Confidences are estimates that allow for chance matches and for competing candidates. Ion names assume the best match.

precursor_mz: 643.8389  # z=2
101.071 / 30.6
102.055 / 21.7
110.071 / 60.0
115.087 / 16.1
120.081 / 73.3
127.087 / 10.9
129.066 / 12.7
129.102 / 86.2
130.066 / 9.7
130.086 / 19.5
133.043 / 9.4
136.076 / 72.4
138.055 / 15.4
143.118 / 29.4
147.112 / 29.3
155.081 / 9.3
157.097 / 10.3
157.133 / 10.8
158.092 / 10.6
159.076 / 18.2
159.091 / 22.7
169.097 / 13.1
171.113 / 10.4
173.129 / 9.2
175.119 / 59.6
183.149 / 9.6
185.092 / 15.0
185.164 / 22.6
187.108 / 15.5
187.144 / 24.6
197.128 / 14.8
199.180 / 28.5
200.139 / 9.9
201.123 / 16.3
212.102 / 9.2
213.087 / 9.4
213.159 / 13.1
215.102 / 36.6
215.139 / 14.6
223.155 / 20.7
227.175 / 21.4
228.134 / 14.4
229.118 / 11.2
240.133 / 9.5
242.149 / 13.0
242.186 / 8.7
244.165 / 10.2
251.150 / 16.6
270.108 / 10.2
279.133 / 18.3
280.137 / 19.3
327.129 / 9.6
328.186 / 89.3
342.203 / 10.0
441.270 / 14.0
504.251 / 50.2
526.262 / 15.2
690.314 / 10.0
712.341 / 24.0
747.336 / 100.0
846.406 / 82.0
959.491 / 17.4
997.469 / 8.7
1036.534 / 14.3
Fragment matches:
175.12 y1 +R
504.25 y5
690.31 y7 +AD
747.34 y8 +G
846.41 y9 +V
959.49 y10 +I
215.10 b2 +VD
328.19 b3 +L
441.27 b4 +I
158.09 y1-NH3
187.11 a2
228.13 internal VGA
342.20 internal DLI
Peptide: VDLIVGADGANSR
Probability correct: 99%
Modifications: none | Chemical formula: C53H91N17O20 | Monoisotopic mass: 1285.6626 Da | Precursor mass error: +0.5 ppm | Matched intensity: 33% | Protein: Geranylgeranyl diphosphate reductase, chloroplastic (PTTT1_LOCUS1495, A0A8J9T4A5) | Measured neutral mass: 1285.663 Da

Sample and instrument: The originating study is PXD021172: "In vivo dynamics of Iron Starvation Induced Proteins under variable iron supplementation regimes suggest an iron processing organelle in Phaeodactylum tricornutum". Derived from Phaeodactylum tricornutum. Proteins were subjected to digestion with trypsin. MS/MS acquired on Q Exactive Plus.